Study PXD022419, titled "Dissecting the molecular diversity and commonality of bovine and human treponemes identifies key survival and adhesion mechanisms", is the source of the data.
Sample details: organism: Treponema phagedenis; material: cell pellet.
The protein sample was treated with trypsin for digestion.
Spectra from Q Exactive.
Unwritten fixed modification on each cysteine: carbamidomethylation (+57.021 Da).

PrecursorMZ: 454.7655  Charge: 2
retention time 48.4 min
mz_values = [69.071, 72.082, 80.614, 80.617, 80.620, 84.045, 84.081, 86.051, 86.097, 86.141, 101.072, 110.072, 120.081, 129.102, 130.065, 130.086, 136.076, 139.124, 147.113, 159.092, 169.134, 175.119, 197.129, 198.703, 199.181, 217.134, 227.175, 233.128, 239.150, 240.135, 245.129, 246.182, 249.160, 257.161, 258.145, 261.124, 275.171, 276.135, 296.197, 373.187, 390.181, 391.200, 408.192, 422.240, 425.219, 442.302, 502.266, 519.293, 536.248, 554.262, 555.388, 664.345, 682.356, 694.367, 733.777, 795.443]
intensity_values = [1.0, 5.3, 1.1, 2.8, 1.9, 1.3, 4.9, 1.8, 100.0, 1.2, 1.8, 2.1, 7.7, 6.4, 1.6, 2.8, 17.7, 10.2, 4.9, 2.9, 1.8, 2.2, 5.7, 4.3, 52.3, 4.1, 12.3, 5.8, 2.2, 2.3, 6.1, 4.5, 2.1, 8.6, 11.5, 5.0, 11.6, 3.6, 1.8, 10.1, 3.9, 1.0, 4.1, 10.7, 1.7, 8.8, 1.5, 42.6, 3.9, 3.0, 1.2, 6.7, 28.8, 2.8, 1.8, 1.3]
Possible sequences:
1. LIYPFQK (very strong, 99%)
Explained intensity: 80%; Bond coverage: 6 of 6; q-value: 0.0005; From protein: Uncharacterized protein (FUT82_10835, A0A0B7GUN6); Residues: 168-174; Neutral mass: 907.516 Da; Residues the ladder does not order: none
Marked peaks: imm(Q-NH3) at 84.045, imm(K-NH3) at 84.081, imm(L/I) at 86.097, imm(Q) at 101.072, imm(F) at 120.081, y1-H2O+ at 129.102, y1-NH3+ at 130.086, imm(Y) at 136.076, y1+ at 147.113, a2+ at 199.181, int(PF-CO) at 217.134, b2+ at 227.175, int(YP-CO) at 233.128, int(PF) at 245.129, y2-H2O+ at 257.161, y2-NH3+ at 258.145, int(YP) at 261.124, y2+ at 275.171, int(FQ) at 276.135, int(PFQ) at 373.187, int(YPF) at 408.192, y3+ at 422.240, y4-NH3+ at 502.266, y4+ at 519.293, int(YPFQ) at 536.248, y5+ at 682.356, y6+ at 795.443